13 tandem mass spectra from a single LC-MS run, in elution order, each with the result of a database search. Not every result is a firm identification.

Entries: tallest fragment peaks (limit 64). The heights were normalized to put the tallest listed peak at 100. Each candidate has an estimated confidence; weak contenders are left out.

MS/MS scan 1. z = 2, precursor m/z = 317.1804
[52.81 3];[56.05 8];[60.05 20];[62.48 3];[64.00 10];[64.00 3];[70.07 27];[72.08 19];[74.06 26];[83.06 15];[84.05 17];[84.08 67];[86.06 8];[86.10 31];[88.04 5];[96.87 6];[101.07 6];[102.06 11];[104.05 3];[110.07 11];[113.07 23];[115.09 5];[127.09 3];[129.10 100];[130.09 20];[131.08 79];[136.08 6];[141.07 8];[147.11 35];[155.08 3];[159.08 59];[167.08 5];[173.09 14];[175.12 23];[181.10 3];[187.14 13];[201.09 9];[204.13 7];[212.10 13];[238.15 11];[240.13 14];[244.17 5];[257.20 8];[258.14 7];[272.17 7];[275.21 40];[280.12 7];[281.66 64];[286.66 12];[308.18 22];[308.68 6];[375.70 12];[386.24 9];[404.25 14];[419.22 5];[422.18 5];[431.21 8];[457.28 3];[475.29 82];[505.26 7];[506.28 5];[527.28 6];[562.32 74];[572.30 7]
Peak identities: no ion series assigned
Ranked matches: unidentified
Neutral mass: 632.346 Da

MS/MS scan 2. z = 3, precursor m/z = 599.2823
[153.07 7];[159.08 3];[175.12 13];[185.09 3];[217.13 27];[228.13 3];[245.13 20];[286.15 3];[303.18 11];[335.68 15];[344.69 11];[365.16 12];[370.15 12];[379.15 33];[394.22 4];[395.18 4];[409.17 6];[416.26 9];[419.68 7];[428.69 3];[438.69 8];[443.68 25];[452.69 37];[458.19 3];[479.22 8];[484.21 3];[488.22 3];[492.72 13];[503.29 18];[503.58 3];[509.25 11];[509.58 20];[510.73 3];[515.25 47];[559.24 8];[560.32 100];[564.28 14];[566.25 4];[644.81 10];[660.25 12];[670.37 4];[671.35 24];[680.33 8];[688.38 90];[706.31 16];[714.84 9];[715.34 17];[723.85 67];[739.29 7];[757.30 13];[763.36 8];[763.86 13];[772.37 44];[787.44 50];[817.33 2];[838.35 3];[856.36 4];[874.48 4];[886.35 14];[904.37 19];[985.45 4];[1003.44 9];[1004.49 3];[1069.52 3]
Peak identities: no ion series assigned
Ranked matches: none found
Neutral mass: 1794.825 Da

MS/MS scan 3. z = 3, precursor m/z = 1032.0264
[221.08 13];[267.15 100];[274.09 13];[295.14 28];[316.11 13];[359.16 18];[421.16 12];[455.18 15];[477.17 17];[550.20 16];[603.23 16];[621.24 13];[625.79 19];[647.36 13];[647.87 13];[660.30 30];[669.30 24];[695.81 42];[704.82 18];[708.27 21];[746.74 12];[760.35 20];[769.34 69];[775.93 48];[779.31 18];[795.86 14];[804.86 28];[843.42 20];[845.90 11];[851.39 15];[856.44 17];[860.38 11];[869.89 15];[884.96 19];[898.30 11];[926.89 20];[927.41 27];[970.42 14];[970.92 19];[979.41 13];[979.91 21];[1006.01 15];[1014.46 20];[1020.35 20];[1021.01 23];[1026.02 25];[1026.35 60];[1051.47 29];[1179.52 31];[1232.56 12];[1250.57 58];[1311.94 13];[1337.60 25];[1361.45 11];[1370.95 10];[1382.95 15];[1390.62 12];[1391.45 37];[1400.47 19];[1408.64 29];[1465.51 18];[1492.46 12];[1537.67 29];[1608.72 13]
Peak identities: no ion series assigned
Ranked matches: no reliable match
Neutral mass: 3093.057 Da

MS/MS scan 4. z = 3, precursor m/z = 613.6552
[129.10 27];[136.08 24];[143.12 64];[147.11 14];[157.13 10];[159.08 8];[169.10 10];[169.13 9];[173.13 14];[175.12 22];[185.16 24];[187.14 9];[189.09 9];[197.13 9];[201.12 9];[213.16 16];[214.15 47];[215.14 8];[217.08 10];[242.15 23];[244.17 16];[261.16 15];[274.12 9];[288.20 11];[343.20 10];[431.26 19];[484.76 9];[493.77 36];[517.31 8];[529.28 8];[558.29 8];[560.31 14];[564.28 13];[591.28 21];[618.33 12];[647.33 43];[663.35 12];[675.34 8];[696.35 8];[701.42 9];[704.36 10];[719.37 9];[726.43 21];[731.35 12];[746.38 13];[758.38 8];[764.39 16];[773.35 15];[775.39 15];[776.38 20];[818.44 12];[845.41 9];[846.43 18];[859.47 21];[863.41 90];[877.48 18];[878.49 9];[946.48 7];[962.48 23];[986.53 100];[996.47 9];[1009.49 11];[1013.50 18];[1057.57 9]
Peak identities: no ion series assigned
Ranked matches: no peptide assigned
Neutral mass: 1837.944 Da

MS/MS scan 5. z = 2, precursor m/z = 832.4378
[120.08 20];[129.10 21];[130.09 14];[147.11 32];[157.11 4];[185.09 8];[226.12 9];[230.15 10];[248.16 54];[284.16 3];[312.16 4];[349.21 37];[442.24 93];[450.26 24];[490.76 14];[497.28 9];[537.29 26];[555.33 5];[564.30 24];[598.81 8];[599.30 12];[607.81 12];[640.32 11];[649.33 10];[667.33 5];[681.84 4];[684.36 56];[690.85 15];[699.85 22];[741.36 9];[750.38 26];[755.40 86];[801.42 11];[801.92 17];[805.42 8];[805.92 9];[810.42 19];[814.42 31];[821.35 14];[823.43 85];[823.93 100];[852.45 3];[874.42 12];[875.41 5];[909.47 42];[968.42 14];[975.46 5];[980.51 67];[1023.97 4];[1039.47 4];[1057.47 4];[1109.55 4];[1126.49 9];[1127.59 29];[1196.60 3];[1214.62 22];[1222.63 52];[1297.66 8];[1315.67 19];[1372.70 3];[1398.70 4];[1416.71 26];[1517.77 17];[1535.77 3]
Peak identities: no ion series assigned
Ranked matches: none found
Neutral mass: 1662.861 Da

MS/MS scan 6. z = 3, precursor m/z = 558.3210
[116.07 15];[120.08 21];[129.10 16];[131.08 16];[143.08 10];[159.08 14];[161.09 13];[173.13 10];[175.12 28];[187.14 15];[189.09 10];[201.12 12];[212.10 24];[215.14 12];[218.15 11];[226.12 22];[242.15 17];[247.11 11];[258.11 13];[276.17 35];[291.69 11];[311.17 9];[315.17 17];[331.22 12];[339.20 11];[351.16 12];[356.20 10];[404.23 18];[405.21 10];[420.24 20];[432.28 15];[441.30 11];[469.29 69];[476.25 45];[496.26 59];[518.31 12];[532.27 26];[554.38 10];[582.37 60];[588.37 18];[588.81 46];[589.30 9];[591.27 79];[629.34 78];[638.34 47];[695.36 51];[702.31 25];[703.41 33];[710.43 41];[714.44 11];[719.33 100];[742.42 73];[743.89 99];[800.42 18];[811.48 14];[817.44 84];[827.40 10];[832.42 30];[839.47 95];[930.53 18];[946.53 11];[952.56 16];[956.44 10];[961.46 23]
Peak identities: no ion series assigned
Ranked matches: not identified
Neutral mass: 1671.941 Da
A peptide near this m/z would explain some peaks: RQAILQELQDAETR [z=3] - y1 175.12, y2 276.17, b3 356.20, y3 405.21, b4 469.29, y4 476.25, b5 582.37, y5 591.27, b6 710.43, y6 719.33, y7 832.42, b7 839.47, b8 952.56, y8 961.46

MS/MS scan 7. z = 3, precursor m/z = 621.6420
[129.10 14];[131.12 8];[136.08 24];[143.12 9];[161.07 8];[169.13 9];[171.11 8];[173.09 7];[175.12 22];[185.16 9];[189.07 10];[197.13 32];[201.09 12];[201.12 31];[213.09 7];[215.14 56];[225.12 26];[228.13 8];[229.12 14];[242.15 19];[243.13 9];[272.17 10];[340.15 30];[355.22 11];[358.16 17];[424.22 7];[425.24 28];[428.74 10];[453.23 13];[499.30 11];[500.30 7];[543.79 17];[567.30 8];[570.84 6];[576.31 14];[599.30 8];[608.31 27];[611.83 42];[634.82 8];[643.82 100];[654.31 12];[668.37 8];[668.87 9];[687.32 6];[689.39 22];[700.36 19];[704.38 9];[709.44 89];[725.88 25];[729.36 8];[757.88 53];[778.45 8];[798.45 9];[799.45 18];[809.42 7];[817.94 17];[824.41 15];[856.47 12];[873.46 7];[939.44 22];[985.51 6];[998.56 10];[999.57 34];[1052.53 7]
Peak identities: no ion series assigned
Ranked matches: unknown
Neutral mass: 1861.904 Da

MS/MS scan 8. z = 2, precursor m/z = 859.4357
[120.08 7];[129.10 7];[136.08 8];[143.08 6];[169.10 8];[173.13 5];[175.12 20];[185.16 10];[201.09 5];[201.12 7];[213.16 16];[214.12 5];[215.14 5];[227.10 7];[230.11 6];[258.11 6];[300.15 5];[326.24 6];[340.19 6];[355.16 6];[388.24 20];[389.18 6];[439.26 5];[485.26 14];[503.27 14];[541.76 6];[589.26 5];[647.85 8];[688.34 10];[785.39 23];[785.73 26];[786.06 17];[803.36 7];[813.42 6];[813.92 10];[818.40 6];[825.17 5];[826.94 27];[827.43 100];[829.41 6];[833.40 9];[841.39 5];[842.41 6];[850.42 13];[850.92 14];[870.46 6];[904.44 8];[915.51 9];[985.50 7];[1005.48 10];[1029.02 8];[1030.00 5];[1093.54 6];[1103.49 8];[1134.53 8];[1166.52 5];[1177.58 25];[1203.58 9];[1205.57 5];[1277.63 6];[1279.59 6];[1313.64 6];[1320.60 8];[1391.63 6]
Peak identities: no ion series assigned
Ranked matches: unknown
Neutral mass: 1716.857 Da

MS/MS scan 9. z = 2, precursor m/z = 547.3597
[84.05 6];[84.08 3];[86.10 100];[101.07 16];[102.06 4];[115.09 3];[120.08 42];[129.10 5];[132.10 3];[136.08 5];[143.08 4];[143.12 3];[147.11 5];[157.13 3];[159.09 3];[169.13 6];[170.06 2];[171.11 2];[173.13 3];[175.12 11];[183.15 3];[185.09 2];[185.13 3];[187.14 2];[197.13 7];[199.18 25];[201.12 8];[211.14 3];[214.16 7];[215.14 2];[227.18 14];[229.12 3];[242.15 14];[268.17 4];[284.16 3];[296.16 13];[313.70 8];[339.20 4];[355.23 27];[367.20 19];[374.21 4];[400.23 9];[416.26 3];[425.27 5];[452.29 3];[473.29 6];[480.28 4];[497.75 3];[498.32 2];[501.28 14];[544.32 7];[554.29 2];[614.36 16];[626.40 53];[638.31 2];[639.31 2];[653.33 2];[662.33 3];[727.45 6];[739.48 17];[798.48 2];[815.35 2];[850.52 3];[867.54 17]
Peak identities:
m/z 175.12: y1 +R
m/z 416.26: y4 +GAL
m/z 626.40: y6 +PL
m/z 313.70: y6^2
m/z 739.48: y7 +L
m/z 867.54: y8 +Q
m/z 227.18: b2 +IL
m/z 355.23: b3 +Q
m/z 199.18: a2
m/z 143.12: int LG-CO
m/z 157.13: int AL-CO
m/z 171.11: int LG
m/z 183.15: int LP-CO
m/z 185.13: int AL
m/z 211.14: int LP
m/z 214.16: int LQ-CO
m/z 242.15: int LQ
m/z 268.17: int PLG
m/z 339.20: int QLP
m/z 452.29: int LQLP
m/z 84.05: immonium Q-NH3
m/z 86.10: immonium L/I
m/z 101.07: immonium Q
Ranked matches:
1) ILQLPLGALR, fair, 75%
2) other, speculative, 25%
Neutral mass: 1092.705 Da

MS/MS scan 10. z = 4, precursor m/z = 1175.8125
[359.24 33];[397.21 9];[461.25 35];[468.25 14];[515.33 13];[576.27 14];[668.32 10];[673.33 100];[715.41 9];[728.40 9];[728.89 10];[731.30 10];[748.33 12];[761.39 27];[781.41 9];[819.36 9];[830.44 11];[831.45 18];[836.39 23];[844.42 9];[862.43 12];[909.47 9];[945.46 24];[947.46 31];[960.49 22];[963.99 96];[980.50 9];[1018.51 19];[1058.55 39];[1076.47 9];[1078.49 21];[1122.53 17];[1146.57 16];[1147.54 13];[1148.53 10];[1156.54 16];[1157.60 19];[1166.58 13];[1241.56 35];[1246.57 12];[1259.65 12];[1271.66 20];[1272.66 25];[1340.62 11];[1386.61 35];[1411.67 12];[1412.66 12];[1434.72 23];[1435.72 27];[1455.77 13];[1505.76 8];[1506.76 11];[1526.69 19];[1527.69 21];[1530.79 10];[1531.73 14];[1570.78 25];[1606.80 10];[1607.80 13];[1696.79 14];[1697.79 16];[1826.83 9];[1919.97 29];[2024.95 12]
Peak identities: no ion series assigned
Ranked matches: no reliable match
Neutral mass: 4699.221 Da

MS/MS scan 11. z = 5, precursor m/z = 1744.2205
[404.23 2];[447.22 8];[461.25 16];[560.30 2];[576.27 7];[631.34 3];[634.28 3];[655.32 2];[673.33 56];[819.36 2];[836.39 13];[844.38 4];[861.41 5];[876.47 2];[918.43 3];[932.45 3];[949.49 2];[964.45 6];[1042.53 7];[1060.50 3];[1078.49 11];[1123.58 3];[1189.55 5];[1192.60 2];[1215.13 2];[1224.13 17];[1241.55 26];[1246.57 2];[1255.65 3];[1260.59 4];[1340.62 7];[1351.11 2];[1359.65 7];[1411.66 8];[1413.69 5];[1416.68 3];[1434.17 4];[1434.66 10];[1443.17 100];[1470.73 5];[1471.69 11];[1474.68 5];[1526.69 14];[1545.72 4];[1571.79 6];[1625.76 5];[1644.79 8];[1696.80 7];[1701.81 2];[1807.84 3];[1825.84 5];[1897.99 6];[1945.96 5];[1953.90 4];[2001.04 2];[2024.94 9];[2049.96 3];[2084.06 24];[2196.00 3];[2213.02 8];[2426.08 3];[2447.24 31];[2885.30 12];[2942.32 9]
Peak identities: no ion series assigned
Ranked matches: no confident match
Neutral mass: 8716.066 Da

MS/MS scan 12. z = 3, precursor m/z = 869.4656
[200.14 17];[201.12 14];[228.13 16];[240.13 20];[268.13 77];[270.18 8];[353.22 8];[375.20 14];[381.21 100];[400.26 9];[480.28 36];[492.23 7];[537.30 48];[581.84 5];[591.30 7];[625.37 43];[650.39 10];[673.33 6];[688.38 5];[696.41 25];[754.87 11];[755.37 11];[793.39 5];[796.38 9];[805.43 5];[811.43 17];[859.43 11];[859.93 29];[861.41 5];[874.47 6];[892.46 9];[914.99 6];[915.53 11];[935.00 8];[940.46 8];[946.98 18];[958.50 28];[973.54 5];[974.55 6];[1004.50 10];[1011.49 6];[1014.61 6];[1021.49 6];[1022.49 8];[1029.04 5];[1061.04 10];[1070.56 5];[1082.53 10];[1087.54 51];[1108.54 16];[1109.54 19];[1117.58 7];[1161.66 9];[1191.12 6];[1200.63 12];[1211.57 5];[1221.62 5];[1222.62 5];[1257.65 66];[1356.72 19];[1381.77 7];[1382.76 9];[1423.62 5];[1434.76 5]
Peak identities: no ion series assigned
Ranked matches: none found
Neutral mass: 2605.375 Da

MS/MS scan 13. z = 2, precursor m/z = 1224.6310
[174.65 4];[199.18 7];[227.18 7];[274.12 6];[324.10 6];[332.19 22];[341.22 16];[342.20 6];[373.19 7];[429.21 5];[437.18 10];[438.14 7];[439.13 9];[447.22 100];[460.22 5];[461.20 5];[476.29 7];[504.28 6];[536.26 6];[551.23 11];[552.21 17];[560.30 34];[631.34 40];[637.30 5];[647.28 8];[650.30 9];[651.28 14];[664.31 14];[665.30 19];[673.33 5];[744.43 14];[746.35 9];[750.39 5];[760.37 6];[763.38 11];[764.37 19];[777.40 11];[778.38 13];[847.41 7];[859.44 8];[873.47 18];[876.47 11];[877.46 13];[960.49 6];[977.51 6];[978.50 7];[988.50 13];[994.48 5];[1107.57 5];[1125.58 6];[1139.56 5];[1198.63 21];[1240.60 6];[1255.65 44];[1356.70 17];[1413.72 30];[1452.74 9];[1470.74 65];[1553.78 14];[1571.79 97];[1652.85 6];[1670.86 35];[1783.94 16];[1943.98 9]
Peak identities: no ion series assigned
Ranked matches: none found
Neutral mass: 2447.247 Da

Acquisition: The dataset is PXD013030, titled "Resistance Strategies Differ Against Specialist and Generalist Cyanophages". The sample: organism: Synechococcus; treatment: cyanophage infection. The peptides result from digestion with trypsin. Spectra were recorded on Q Exactive using HCD fragmentation.